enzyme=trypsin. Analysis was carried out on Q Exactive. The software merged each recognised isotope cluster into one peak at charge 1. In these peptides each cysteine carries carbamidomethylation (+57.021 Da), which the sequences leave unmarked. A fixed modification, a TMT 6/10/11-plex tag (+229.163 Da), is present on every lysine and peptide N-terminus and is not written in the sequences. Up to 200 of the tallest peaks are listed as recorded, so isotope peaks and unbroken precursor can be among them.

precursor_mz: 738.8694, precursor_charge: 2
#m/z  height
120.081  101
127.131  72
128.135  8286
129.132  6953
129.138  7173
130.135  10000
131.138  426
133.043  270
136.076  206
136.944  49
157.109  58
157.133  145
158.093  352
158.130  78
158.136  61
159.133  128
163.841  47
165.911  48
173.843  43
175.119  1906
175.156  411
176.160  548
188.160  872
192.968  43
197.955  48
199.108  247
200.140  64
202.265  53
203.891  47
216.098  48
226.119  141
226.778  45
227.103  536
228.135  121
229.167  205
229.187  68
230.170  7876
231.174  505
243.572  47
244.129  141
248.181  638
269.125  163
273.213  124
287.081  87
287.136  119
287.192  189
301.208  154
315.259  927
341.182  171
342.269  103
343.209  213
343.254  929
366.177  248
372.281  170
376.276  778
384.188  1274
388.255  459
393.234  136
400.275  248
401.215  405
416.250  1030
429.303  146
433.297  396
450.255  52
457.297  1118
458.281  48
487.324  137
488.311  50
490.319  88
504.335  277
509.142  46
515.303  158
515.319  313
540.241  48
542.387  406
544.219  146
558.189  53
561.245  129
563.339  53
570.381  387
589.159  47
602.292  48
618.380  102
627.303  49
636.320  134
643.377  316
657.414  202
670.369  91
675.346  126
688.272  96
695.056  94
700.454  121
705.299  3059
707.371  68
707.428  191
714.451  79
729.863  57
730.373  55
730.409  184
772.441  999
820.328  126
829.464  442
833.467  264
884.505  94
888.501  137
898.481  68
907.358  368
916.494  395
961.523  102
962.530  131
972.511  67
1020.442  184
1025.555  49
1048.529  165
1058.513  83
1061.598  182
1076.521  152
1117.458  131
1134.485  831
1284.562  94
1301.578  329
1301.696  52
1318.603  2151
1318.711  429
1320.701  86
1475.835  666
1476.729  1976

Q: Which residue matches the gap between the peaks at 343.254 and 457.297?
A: The observed gap, 114.043, agrees with the residue mass of asparagine (N), 114.043.

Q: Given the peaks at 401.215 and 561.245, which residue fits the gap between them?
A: The observed gap, 160.030, agrees with the residue mass of cysteine (C) with carbamidomethylation, 160.031.

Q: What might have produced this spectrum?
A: INISDGSCPER
ID confidence: 0.99

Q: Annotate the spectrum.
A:
127.131	reporter
128.135	reporter
129.132	reporter
129.138	reporter
130.135	reporter
131.138	reporter
133.043	immonium C(cam)
157.109	y1-H2O
158.093	y1-NH3
175.119	y1
230.170	whole tag
231.174	whole tag iso1
287.136	y2-NH3
315.259	a1
343.254	b1
384.188	y3-NH3
401.215	y3
429.303	a2
457.297	b2
542.387	a3
544.219	y4-NH3
561.245	y4
570.381	b3
657.414	b4
688.272	y6-NH3
705.299	y6
729.863	precursor-H2O 2+
772.441	b5
820.328	y7
829.464	b6
888.501	a7
898.481	b7-H2O
907.358	y8
916.494	b7
1020.442	y9
1048.529	a8
1058.513	b8-H2O
1076.521	b8
1117.458	y10-NH3
1134.485	y10
1476.729	precursor